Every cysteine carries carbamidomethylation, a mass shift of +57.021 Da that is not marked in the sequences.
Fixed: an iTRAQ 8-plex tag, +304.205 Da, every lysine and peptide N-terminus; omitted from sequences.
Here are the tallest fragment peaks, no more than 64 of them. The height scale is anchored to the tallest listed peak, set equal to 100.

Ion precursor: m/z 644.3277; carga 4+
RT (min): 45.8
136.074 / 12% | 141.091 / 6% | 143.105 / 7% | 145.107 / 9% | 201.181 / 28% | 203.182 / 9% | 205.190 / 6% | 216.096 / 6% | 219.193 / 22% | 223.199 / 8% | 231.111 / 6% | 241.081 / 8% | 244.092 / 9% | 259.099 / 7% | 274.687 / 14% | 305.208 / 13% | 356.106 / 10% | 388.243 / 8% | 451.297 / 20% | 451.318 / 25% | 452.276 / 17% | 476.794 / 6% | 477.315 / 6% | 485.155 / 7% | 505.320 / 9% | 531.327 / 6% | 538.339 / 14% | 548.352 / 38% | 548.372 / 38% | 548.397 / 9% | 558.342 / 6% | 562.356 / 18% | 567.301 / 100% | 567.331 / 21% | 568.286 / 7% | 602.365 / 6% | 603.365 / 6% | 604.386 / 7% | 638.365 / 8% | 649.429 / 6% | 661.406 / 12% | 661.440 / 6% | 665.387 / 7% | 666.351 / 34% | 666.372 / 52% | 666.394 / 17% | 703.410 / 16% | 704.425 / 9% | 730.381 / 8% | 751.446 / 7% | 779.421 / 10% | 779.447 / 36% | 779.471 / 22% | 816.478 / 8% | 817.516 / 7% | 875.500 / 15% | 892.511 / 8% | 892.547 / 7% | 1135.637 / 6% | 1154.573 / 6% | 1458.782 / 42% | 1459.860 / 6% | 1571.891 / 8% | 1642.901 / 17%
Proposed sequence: FDVLLNEEEDAQFATPK
Match confidence: firm, 99%
Molecular formula: C102[13C]14H180N26[15N]2O37 | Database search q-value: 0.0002 | Stretches of unproven order: N6-E7, E8-A14
Explained peaks: 451.32 y1 +K, 548.37 y2 +P, 274.69 y2^2, 649.43 y3 +T, 452.28 b1 +F, 567.30 b2 +D, 666.37 b3 +V, 779.47 b4 +L, 892.55 b5 +L, 1135.64 b7 +NE, 531.33 y2-NH3, 703.41 y4-NH3, 638.37 a3, 305.21 tag ion, 704.43 y4-NH3 M+1

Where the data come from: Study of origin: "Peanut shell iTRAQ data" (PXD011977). Species: Arachis hypogaea. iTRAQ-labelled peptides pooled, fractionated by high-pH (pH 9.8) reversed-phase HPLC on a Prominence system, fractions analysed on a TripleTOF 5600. Digestion was done with trypsin. Instrument used: TripleTOF 5600.